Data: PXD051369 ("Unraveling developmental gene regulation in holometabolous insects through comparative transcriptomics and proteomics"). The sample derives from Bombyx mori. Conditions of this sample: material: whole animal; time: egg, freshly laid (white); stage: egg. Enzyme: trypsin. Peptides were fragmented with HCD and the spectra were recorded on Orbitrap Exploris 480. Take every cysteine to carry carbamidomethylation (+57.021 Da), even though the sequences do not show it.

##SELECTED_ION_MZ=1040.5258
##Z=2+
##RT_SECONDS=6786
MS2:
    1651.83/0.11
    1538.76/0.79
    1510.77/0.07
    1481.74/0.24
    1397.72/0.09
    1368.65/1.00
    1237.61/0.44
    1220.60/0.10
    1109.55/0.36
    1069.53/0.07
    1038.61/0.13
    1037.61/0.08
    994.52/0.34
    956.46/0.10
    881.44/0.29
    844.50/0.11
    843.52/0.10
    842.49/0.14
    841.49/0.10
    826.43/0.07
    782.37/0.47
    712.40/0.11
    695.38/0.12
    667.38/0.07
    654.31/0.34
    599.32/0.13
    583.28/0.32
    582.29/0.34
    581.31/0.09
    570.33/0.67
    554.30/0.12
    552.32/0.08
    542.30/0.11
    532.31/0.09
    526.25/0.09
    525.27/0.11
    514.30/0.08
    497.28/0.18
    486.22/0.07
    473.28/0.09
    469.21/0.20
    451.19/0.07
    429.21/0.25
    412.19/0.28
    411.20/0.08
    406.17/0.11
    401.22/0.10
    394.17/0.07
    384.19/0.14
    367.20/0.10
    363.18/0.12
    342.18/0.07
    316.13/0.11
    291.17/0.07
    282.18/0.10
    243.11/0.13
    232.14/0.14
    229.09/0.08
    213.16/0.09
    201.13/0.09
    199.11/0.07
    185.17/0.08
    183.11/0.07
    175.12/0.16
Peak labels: 175.12 is y1+ | 183.11 is b2-H2O+ | 185.17 is internal LV-CO | 201.13 is b2+ | 213.16 is internal LV | 229.09 is internal GGN | 232.14 is y2+ | 316.13 is internal SGGN | 342.18 is internal GGNL | 363.18 is y3+ | 401.22 is a5+ | 411.20 is b5-H2O+ | 412.19 is b5-NH3+ | 429.21 is b5+ | 514.30 is a6+ | 525.27 is b6-NH3+ | 526.25 is y4+ | 542.30 is b6+ | 581.31 is b7-H2O+ | 582.29 is b7-NH3+ | 583.28 is y5+ | 599.32 is b7+ | 654.31 is y6+ | 695.38 is b8-NH3+ | 712.40 is b8+ | 782.37 is y7+ | 826.43 is y15++ | 881.44 is y8+ | 994.52 is y9+ | 1109.55 is y10+ | 1237.61 is y11+ | 1368.65 is y12+ | 1481.74 is y13+ | 1538.76 is y14+ | 1651.83 is y15+
Proposed peptides:
  ISGGNLGIMQDLVQAGYMGR, probability 99%
Theoretical neutral mass: 2079.0241 Da
Error: +6.2 ppm
Intensity explained: 68%
Bond coverage: 16 of 19
Neutral mass: 2079.037 Da